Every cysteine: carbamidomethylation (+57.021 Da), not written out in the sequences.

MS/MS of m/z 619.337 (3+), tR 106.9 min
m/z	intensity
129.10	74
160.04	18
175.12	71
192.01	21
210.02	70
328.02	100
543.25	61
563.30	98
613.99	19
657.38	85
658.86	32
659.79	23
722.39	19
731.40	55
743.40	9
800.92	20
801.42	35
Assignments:
563.30 → b10++
657.38 → y12++
175.12 → y1
543.25 → b5
731.40 → y7
801.42 → y15++ isotope
800.92 → y15++
743.40 → y14++
Match: VRDGDIVRVDGVEGTLR
P(correct): 90%
Elemental formula: C77H134N26O27
Share of listed intensity explained: 54%
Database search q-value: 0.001
Organism: Pseudomonas putida

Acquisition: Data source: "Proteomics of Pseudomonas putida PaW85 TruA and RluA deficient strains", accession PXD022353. Species sampled: Pseudomonas putida KT2440. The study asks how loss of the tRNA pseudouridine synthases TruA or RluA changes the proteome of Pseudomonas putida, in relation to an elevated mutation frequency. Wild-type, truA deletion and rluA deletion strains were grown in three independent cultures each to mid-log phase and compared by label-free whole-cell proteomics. Sample conditions: strain: PaW85 (KT2440 isogenic); material: whole cells; genotype: rluA deletion; medium: M9 glucose + casamino acids; time: mid-log phase. Digestion protease: trypsin. Tandem mass spectra were obtained on LTQ Orbitrap XL.